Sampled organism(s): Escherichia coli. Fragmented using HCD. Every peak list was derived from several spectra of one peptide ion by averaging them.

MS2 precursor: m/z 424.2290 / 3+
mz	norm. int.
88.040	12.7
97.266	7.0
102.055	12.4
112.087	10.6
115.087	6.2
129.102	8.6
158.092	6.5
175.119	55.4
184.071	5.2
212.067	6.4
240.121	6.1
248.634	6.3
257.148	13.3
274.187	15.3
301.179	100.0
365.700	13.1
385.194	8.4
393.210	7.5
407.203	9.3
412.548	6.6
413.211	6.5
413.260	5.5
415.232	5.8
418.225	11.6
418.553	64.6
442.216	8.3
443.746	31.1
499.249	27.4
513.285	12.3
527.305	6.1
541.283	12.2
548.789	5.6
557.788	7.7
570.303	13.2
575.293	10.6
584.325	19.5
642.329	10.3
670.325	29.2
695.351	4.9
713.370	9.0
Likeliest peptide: NNRGVEGNRVR
Probability correct: 99%
Modified residues: none | Chemical formula: C49H87N23O17 | Explained intensity: 81% | From protein: Ribonucleoside-diphosphate reductase 1 subunit alpha (nrdA, P00452) | Protein positions: 321-331
Annotated peaks: 301.179 -> y5 2+, 418.553 -> precursor-NH3 3+, 175.119 -> y1, 443.746 -> y8 2+, 670.325 -> b6, 499.249 -> b9 2+, 584.325 -> y5-NH3, 274.187 -> y2, 570.303 -> y10-NH3 2+, 365.700 -> y6 2+, 102.055 -> imm E, 513.285 -> y9-NH3 2+, 541.283 -> b5, 418.225 -> precursor-H2O 3+, 112.087 -> imm R-NH3, 642.329 -> a6, 713.370 -> y6-NH3, 385.194 -> b3, 442.216 -> b4, 158.092 -> y1-NH3, 212.067 -> b2-NH3, 527.305 -> y4-NH3, 415.232 -> y7 2+, 548.789 -> b10 2+, 413.260 -> y3-NH3